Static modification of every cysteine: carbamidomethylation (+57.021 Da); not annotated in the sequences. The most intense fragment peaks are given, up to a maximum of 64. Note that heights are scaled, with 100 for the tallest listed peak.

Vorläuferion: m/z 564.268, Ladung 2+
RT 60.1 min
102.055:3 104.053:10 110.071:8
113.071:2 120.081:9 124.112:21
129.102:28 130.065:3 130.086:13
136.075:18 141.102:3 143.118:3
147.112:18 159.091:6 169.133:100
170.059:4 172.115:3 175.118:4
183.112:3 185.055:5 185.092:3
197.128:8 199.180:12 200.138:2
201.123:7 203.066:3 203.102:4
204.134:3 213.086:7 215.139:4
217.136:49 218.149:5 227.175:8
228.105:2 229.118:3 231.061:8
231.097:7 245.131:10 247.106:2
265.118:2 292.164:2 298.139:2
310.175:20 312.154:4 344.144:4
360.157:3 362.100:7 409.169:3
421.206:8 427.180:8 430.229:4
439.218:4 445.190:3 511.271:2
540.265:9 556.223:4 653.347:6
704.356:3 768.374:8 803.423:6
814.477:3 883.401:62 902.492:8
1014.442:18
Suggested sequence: LMDDLTEYK
Reliability: confident, 99%
Other contenders: none close
Mods: none
Molecular formula: C49H78N10O18S
Calculated mass: 1126.5216 Da
Bond coverage: 8 of 8
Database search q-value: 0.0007
From protein: Bm8101 (Bm8101, A0A1I9G8C9)
Residues: 154-162
Protein's organism: Brugia malayi
Order taken from the database: none
Annotated peaks: 102.06 = immonium E; 104.05 = immonium M; 129.10 = y1-H2O; 130.09 = y1-NH3; 136.08 = immonium Y; 147.11 = y1; 197.13 = LT-H2O internal; 201.12 = DL-CO internal; 203.07 = DD-CO internal; 203.10 = TE-CO internal; 213.09 = TE-H2O internal; 215.14 = LT internal; 217.14 = a2; 229.12 = DL internal; 231.06 = DD internal; 231.10 = TE internal; 245.13 = b2; 292.16 = y2-H2O; 310.18 = y2; 344.14 = DDL internal; 360.16 = b3; 362.10 = MDD internal; 421.21 = y3-H2O; 439.22 = y3; 445.19 = DDLT internal; 540.27 = y4; 653.35 = y5; 768.37 = y6; 883.40 = y7; 1014.44 = y8

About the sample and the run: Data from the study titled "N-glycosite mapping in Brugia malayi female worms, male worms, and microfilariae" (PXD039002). The sample analysed here came from Brugia malayi. Experimental condition: material: microfilariae; time: microfilariae; treatment: PNGase F deglycosylation in 18O water; extract: total tryptic peptides (no enrichment). The proteins had been digested by trypsin. Fragmentation by HCD; spectra measured on Q Exactive.